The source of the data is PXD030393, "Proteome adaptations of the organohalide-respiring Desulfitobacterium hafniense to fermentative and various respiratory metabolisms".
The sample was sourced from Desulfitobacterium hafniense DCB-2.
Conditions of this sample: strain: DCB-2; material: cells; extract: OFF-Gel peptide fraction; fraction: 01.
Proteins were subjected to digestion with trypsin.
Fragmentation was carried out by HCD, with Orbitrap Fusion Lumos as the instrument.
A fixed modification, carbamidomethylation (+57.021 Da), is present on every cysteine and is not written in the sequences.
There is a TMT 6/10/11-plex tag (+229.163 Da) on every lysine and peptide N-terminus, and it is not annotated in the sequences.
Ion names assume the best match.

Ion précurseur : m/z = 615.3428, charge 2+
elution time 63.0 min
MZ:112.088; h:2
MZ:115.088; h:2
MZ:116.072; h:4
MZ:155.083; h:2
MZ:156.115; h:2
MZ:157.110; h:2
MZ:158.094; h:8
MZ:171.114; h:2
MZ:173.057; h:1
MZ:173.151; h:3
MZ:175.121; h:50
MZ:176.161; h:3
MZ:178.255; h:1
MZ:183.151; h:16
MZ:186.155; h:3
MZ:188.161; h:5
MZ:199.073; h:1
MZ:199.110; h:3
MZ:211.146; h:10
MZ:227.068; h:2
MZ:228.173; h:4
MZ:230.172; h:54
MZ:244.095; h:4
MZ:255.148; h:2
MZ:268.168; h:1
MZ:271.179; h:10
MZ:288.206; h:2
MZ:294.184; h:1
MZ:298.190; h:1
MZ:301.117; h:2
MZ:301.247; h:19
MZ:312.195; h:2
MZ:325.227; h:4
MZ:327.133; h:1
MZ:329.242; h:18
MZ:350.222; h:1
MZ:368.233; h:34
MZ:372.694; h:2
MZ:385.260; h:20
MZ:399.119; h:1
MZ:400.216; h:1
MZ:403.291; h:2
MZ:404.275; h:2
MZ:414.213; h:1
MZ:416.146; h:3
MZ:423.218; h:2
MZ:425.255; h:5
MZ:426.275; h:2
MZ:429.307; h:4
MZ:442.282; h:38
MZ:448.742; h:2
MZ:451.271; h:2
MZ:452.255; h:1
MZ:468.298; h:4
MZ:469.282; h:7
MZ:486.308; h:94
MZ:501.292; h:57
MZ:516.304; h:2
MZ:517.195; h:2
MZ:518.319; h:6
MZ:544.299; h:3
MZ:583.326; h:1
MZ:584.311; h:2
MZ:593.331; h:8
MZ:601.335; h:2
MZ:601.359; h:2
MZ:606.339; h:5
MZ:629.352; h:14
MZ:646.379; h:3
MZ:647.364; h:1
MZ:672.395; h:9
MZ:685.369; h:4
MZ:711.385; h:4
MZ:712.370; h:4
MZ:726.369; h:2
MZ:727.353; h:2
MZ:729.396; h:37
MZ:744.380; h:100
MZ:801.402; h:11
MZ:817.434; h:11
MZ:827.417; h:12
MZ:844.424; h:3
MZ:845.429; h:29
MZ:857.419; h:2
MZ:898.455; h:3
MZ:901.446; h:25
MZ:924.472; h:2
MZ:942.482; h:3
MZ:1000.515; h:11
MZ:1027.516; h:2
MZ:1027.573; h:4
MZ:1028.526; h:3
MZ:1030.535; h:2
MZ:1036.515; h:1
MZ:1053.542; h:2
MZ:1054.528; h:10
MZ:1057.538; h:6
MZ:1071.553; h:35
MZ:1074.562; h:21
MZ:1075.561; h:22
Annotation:
y1 +R	175.121
y2 +L	288.206
y3 +P	385.260
y4 +T	486.308
y5 +D	601.335
y6 +Q	729.396
y7 +D	844.424
y8 +G	901.446
b1 +V	329.242
b3 +GD	501.292
b4 +Q	629.352
b5 +D	744.380
b6 +T	845.429
b7 +P	942.482
y1-H2O	157.110
y1-NH3	158.094
y2-NH3	271.179
y3-NH3	368.233
y4-H2O	468.298
y4-NH3	469.282
y5-H2O	583.326
y5-NH3	584.311
y6-H2O	711.385
y6-NH3	712.370
b5-H2O	726.369
b5-NH3	727.353
b6-H2O	827.417
b7-H2O	924.472
a1	301.247
a4	601.359
a6	817.434
p-H2O^2	606.339
internal TP-CO	171.114
internal GD	173.057
internal PL-CO	183.151
internal TP	199.110
internal PL	211.146
internal DQ	244.095
internal TPL-H2O	294.184
internal GDQ	301.117
internal TPL	312.195
internal GDQD	416.146
imm(R-NH3)	112.088
tag ion	230.172
Suggested sequence: VGDQDTPLR (99%)
Monoisotopic mass: 1228.6615 Da; Precursor mass error: +7.8 ppm; Explained intensity: 71%; Cleavages seen: 8 of 8; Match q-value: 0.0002; Protein: Endonuclease MutS2 (mutS2, B8G0M9); Protein positions: 620-628; Order not shown by the fragments: none